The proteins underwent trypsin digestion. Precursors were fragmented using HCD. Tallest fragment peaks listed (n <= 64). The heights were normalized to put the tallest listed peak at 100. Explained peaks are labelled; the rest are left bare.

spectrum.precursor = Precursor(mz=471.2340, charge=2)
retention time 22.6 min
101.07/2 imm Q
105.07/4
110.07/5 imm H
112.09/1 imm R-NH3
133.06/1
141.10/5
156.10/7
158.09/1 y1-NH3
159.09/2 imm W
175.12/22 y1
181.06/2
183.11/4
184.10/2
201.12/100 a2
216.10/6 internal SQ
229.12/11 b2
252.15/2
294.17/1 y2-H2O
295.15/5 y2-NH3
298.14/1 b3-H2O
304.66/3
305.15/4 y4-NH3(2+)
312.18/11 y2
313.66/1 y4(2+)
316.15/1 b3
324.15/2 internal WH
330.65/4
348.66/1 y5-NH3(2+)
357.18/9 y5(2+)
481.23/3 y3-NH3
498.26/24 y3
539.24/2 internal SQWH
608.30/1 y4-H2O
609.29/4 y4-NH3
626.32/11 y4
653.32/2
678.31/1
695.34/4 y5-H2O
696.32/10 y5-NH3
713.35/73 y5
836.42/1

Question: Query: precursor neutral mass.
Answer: 940.453 Da, the result of (m/z minus 1.00728) times 2.

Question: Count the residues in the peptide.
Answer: Residue count: 7.

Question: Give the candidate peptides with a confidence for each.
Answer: DISQWHR (confidence 0.99)

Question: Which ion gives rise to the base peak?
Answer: The ion observed at m/z 201.12 is a2. It represents the first 2 residues (DI), charge 1+, minus CO.

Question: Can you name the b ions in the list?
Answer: b2 and b3.